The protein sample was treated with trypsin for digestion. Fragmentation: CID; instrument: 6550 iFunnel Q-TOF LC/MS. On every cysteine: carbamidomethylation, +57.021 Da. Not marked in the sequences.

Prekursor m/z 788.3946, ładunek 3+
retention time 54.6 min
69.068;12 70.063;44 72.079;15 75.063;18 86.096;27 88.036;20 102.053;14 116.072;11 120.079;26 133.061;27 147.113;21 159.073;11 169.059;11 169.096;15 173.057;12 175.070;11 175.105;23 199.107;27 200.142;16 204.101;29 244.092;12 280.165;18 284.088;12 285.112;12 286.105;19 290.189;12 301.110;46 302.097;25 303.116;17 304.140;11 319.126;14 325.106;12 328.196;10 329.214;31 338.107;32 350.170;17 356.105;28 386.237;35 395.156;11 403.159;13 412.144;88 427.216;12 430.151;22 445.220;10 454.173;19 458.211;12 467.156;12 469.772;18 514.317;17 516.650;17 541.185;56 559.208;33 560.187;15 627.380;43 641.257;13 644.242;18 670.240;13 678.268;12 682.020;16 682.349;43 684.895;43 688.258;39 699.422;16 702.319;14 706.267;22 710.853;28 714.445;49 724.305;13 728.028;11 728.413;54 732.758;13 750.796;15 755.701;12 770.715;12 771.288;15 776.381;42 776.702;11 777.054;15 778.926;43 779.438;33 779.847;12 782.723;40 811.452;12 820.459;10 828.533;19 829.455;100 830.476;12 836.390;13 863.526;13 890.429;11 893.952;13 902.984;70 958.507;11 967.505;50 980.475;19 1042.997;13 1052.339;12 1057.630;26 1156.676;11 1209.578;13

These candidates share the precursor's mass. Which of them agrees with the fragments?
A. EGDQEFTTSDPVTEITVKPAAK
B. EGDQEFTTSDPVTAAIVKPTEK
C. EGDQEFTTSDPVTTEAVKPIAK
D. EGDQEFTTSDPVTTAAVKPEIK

EGDQEFTTSDPVTEITVKPAAK, labeled A.

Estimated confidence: 99%
Peak annotations:
y16++: 829.455
b4-H2O: 412.144
y17++: 902.984
b5-H2O: 541.185
y14++: 728.413
y18++: 967.505
y7: 714.445
P immonium: 70.063
y15++: 778.926
y12++: 627.380
y13++: 684.895
precursor-NH3+++: 782.723
b6-H2O: 688.258
y4: 386.237
b5: 559.208
L/I immonium: 86.096
y10: 1057.630
F immonium: 120.079
b3: 302.097
b6: 706.267
b4: 430.151
y1: 147.113
b18-H2O++: 980.475
FTT internal: 350.170
V immonium: 72.079
PA internal: 169.096
PVTE internal: 427.216
GD internal: 173.057
DQ internal: 244.092
b3-H2O: 284.088
a6: 678.268
y18-H2O++: 958.507
y11: 1156.676
b2-H2O: 169.059
y16-H2O++: 820.459